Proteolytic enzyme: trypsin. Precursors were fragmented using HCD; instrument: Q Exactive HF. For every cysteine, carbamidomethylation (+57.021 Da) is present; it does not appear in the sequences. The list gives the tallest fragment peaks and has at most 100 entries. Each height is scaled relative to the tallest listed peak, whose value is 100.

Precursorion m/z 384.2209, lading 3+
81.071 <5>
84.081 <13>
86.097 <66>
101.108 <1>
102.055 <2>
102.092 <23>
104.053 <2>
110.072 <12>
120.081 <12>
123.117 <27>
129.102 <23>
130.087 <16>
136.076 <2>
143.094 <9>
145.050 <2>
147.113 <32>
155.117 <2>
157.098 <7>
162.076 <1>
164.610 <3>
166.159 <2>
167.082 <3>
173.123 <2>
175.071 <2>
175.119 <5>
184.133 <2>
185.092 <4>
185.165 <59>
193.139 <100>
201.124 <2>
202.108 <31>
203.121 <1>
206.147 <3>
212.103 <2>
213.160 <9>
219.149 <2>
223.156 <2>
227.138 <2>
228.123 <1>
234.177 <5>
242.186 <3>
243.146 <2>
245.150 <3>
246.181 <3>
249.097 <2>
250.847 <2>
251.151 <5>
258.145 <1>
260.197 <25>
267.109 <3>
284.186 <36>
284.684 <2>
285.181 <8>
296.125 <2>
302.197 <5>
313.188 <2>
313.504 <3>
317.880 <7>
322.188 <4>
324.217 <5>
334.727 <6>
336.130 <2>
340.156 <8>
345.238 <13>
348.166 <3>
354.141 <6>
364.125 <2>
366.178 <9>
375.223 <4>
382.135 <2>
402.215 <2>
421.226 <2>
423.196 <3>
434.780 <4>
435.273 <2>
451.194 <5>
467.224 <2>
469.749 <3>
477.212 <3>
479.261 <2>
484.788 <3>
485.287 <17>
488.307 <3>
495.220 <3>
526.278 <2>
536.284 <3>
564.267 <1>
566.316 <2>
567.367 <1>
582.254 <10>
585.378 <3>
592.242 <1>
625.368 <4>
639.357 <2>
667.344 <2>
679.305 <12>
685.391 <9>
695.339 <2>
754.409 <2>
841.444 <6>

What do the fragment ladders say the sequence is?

A precursor at m/z 384.2209 with charge 3+ means a neutral mass of 1149.641 Da.

Start at 19.018 (water plus a proton) and follow the y series from the C-terminus:
y1 147.113: +128.095 = K
y2 260.197: +113.084 = L/I
y3 375.223: +115.026 = D
y4 488.307: +113.084 = L/I
y5 625.368: +137.061 = H
y6 754.409: +129.041 = E
y7 841.444: +87.035 = S
How far from the last y ion to MH+? 309.20 = an unread stretch

From these steps alone: {309.20}SEHLDLK. L = Leu or Ile.

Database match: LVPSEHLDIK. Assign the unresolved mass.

- LVP: calculated 309.205, observed 309.20
Its calculated mass is 1149.639 Da, and the precursor gives 1149.641.

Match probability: 0.99
Fragment assignments: 147.113 [y1]; 260.197 [y2]; 375.223 [y3]; 488.307 [y4]; 625.368 [y5]; 313.188 [y5^2]; 754.409 [y6]; 841.444 [y7]; 421.226 [y7^2]; 469.749 [y8^2]; 313.504 [y8^3]; 213.160 [b2]; 129.102 [y1-18]; 130.087 [y1-17]; 242.186 [y2-18]; 185.165 [a2]; 336.130 [internal SEH-18]; 354.141 [internal SEH]; 366.178 [internal HLD]; 451.194 [internal PSEH]; 467.224 [internal SEHL]; 479.261 [internal HLDI]; 495.220 [internal EHLD]; 679.305 [internal PSEHLD]; 84.081 [imm. K-17]; 86.097 [imm. L/I]; 101.108 [imm. K]; 102.055 [imm. E]; 110.072 [imm. H]